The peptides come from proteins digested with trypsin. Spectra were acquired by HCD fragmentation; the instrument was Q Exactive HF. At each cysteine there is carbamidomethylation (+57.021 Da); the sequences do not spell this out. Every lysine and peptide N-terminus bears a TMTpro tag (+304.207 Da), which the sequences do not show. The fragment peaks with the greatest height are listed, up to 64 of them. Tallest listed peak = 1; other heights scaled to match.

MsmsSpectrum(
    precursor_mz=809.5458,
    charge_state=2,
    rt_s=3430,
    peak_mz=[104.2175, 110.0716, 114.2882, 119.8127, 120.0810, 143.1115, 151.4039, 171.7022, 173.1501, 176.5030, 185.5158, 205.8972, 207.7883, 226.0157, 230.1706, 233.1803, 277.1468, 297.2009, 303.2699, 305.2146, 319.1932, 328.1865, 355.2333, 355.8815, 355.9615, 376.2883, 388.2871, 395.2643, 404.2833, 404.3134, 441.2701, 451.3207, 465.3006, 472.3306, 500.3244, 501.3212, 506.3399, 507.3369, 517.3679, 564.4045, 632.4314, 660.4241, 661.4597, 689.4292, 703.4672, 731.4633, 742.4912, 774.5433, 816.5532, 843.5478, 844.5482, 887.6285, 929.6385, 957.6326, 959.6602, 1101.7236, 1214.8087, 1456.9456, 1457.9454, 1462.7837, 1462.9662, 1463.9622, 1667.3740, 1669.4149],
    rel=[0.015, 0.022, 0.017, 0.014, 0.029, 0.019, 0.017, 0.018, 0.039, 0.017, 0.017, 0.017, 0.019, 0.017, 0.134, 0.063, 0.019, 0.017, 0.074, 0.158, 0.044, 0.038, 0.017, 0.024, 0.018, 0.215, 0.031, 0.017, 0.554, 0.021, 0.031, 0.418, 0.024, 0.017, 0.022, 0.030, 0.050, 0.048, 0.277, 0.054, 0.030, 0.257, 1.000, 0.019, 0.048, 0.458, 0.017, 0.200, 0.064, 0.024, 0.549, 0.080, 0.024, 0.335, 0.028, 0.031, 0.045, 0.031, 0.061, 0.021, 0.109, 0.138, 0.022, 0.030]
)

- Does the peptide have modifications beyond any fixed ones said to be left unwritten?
  Yes. Mods: methylation on E3.

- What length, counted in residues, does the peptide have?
  9 residues.

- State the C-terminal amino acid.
  Residue: lysine (K).

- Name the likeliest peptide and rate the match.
  VLE(me)ALLPLK, fairly confident, 90%

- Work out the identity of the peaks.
  305.2146 is intact tag | 328.1865 is internal LE(me)A | 376.2883 is a1 | 395.2643 is internal ALLP | 404.2833 is b1 | 441.2701 is internal LE(me)AL | 451.3207 is y1 | 517.3679 is b2 | 564.4045 is y2 | 632.4314 is a3 | 660.4241 is b3 | 661.4597 is y3 | 703.4672 is a4 | 731.4633 is b4 | 774.5433 is y4 | 816.5532 is a5 | 844.5482 is b5 | 887.6285 is y5 | 929.6385 is a6 | 957.6326 is b6 | 1101.7236 is y7 | 1214.8087 is y8